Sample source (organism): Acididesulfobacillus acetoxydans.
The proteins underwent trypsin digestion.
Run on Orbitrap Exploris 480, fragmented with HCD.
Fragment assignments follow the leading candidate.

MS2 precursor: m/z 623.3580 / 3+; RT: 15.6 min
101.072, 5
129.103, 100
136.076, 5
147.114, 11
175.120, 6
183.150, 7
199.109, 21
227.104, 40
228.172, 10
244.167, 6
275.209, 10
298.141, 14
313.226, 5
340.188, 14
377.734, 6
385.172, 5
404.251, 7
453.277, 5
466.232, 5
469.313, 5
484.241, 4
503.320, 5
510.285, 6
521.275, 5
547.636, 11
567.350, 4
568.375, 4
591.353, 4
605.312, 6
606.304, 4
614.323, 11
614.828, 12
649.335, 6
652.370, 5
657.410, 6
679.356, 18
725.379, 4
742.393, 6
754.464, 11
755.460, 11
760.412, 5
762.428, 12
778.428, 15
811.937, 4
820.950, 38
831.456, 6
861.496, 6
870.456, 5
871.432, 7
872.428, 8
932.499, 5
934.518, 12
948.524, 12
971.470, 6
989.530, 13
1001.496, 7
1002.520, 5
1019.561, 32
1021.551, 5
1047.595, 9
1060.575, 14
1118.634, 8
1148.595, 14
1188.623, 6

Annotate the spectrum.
{"147.114": "y1", "404.251": "y3", "503.320": "y4", "760.412": "y6", "831.456": "y7", "932.499": "y8", "989.530": "y9", "1060.575": "y10", "1188.623": "y11", "820.950": "y15++", "547.636": "y15+++", "228.172": "b2", "567.350": "b5", "129.103": "y1-H2O", "811.937": "y15-H2O++", "101.072": "imm. Q"}

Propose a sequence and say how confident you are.
KVPEILQAGTAQEVKEK
Confidence: very high, 98%